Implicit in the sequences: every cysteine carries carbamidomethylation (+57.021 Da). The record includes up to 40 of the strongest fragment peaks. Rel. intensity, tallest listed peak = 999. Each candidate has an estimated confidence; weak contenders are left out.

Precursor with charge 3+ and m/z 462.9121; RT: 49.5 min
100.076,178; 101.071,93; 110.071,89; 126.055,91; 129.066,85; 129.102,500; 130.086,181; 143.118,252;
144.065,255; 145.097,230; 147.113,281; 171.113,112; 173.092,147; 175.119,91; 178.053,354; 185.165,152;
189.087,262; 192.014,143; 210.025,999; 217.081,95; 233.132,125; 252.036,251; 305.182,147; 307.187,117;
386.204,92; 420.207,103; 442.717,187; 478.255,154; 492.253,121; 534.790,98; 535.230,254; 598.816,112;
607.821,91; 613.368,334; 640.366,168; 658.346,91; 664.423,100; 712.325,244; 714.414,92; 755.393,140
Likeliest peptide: ATEQDKTPLQQK [90%]
Mods: none; Molecular formula: C58H99N17O22; Monoisotopic mass: 1385.7151 Da; Precursor error: -0.4 ppm; Bond coverage: 5 of 11; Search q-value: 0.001; Source protein: Sarcoplasmic/endoplasmic reticulum calcium ATPase 1 (Atp2a1, Q8R429); Location: 241-252; Species: Mus musculus; Specificity: one end was not made by the enzyme; Residues the ladder does not order: E3-K6, P8-Q11
Marked peaks:
129.102: y1-H2O
613.368: y5
147.113: y1
145.097: a2
130.086: y1-NH3
173.092: b2
307.187: y5++
598.816: y10-H2O++
534.790: y9-NH3++
101.071: immonium Q
714.414: y6
386.204: y3-NH3
658.346: y11++
607.821: y10++

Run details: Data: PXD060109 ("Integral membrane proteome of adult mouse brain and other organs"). Origin (species): Mus musculus. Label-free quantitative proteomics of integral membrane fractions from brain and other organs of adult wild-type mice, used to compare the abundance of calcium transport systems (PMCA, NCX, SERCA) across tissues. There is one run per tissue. The sample: genotype: wild type; material: skeletal muscle; extract: integral membrane fraction (carbonate-extracted); time: adult. Proteolysis was carried out with trypsin.